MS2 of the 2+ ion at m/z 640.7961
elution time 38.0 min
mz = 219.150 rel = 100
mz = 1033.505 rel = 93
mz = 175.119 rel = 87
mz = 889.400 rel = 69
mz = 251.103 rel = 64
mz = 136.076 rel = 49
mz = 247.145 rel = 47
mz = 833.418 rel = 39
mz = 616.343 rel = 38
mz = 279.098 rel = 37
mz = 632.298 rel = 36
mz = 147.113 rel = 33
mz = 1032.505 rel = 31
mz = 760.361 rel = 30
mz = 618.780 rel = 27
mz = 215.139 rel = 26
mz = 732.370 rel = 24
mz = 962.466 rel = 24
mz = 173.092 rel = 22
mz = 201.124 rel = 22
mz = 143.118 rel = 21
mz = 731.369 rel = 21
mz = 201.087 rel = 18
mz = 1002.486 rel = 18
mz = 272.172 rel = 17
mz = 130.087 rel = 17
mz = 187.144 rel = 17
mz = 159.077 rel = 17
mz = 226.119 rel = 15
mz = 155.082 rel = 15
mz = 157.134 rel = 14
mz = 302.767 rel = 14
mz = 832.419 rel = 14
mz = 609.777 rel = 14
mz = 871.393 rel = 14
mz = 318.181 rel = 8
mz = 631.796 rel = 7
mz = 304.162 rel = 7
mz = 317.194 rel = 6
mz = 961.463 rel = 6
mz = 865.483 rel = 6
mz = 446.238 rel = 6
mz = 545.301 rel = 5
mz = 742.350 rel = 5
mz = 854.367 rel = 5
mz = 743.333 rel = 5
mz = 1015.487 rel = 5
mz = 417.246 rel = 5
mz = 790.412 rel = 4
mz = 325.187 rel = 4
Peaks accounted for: 136.076 = imm Y; 175.119 = y1; 251.103 = a2; 279.098 = b2; 317.194 = y3; 446.238 = y4; 632.298 = y6; 742.350 = y7-H2O; 743.333 = y7-NH3; 760.361 = y7; 871.393 = y8-H2O; 889.400 = y8; 1002.486 = y9
Proposed sequence: DYIEQGEEAAR
Probability correct: 90%
Next best: none close
Formula: C53H81N15O22
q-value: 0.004
Measured neutral mass: 1279.578 Da
Stretches of unproven order: D1-Y2, G6-E7

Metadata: The protease here was trypsin. Source instrument: Q Exactive.